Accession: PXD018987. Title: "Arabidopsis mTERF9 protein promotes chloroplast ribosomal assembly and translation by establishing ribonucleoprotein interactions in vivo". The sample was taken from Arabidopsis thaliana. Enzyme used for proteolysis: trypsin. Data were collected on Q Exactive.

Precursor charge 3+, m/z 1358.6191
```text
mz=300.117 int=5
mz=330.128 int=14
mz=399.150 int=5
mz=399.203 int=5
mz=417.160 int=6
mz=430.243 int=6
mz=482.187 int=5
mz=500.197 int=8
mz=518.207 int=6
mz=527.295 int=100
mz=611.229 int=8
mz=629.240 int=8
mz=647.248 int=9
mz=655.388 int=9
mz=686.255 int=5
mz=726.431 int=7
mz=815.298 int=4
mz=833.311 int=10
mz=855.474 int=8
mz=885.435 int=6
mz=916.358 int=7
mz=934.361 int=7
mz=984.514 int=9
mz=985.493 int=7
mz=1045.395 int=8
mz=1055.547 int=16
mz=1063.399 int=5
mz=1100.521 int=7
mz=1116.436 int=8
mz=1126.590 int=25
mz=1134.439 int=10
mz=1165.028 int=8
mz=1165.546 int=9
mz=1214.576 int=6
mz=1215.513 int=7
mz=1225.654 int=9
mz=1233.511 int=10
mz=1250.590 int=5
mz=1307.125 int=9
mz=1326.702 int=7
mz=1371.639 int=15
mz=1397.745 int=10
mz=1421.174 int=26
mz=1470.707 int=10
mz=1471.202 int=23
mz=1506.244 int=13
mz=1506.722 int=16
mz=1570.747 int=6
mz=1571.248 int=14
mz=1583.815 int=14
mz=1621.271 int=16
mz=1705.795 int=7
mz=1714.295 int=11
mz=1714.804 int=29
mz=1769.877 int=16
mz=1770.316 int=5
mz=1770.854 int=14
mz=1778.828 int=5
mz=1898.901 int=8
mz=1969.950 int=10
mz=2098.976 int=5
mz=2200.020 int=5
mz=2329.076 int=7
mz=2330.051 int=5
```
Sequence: AEESTEGETEAVVENAVETEAEGEGEATVAAEEAKPPWK - high, 99%
Molecular formula: C171H265N43O72
Calculated mass: 4072.8397 Da
Precursor mass error: -1.0 ppm
Cleavages seen: 30 of 38
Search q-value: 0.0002
Explained peaks:
```text
mz=300.117 int=5 "none"
mz=330.128 int=14 "b3"
mz=399.150 int=5 "b4-H2O"
mz=399.203 int=5 "none"
mz=417.160 int=6 "b4"
mz=430.243 int=6 "y3"
mz=482.187 int=5 "none"
mz=500.197 int=8 "b5-H2O"
mz=518.207 int=6 "b5"
mz=527.295 int=100 "y4"
mz=611.229 int=8 "none"
mz=629.240 int=8 "b6-H2O"
mz=647.248 int=9 "b6"
mz=655.388 int=9 "y5"
mz=686.255 int=5 "b7-H2O"
mz=726.431 int=7 "y6"
mz=815.298 int=4 "b8-H2O"
mz=833.311 int=10 "b8"
mz=855.474 int=8 "y7"
mz=885.435 int=6 "y17 2+"
mz=916.358 int=7 "b9-H2O"
mz=934.361 int=7 "b9"
mz=984.514 int=9 "y8"
mz=985.493 int=7 "none"
mz=1045.395 int=8 "b10-H2O"
mz=1055.547 int=16 "y9"
mz=1063.399 int=5 "b10"
mz=1100.521 int=7 "y21 2+"
mz=1116.436 int=8 "b11-H2O"
mz=1126.590 int=25 "y10"
mz=1134.439 int=10 "b11"
mz=1165.028 int=8 "y22 2+"
mz=1165.546 int=9 "none"
mz=1214.576 int=6 "y23 2+"
mz=1215.513 int=7 "b12-H2O"
mz=1225.654 int=9 "y11"
mz=1233.511 int=10 "b12"
mz=1250.590 int=5 "none"
mz=1307.125 int=9 "y25 2+"
mz=1326.702 int=7 "y12"
mz=1371.639 int=15 "y26 2+"
mz=1397.745 int=10 "y13"
mz=1421.174 int=26 "y27 2+"
mz=1470.707 int=10 "y28 2+"
mz=1471.202 int=23 "y28 2+ iso1"
mz=1506.244 int=13 "y29 2+"
mz=1506.722 int=16 "none"
mz=1570.747 int=6 "y30 2+"
mz=1571.248 int=14 "y30 2+ iso1"
mz=1583.815 int=14 "y15"
mz=1621.271 int=16 "y31 2+"
mz=1705.795 int=7 "y33-NH3 2+"
mz=1714.295 int=11 "y33 2+"
mz=1714.804 int=29 "y33 2+ iso1"
mz=1769.877 int=16 "y17"
mz=1770.316 int=5 "y34-NH3 2+"
mz=1770.854 int=14 "none"
mz=1778.828 int=5 "y34 2+"
mz=1898.901 int=8 "y18"
mz=1969.950 int=10 "y19"
mz=2098.976 int=5 "y20"
mz=2200.020 int=5 "y21"
mz=2329.076 int=7 "y22"
mz=2330.051 int=5 "none"
```